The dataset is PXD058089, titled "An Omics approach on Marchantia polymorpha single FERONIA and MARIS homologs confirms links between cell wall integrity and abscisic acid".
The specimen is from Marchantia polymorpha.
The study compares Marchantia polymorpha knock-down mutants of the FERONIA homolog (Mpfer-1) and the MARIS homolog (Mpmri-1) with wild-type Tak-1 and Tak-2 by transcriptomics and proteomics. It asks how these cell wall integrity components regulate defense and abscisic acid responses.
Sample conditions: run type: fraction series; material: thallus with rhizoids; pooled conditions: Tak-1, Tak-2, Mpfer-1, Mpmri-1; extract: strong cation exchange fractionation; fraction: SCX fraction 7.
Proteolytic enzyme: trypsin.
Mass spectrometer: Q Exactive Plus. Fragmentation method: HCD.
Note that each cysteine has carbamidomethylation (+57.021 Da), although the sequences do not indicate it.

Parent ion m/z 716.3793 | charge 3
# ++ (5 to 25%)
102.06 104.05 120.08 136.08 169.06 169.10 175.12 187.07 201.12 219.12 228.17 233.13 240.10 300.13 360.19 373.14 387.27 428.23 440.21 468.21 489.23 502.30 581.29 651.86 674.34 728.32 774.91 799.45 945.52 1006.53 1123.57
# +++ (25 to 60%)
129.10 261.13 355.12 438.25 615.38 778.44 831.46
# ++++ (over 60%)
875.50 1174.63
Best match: EGADILM(ox)VKPAMPYLDVIR - 99%
Mass error: -0.3 ppm; Residues whose order the peaks leave open: E1-G2, M7-V8, P10-A11, V17-I18
Peak labels:
m/z 102.06: a1
m/z 104.05: imm(M)
m/z 136.08: imm(Y)
m/z 169.06: b2-H2O
m/z 169.10: int PA
m/z 175.12: y1
m/z 187.07: b2
m/z 228.17: int VK
m/z 240.10: b3-H2O
m/z 261.13: int LM(ox)
m/z 300.13: int PAM
m/z 355.12: b4-H2O
m/z 360.19: int LM(ox)V
m/z 373.14: b4
m/z 387.27: y3
m/z 428.23: int KPAM
m/z 438.25: y7²⁺
m/z 468.21: b5-H2O
m/z 489.23: int PYLD
m/z 502.30: y4
m/z 581.29: b6-H2O
m/z 615.38: y5
m/z 651.86: y11²⁺
m/z 728.32: b7-H2O
m/z 774.91: y13²⁺
m/z 778.44: y6
m/z 831.46: y14²⁺
m/z 875.50: y7
m/z 945.52: y16²⁺
m/z 1006.53: y8
m/z 1123.57: b11-H2O
m/z 1174.63: y10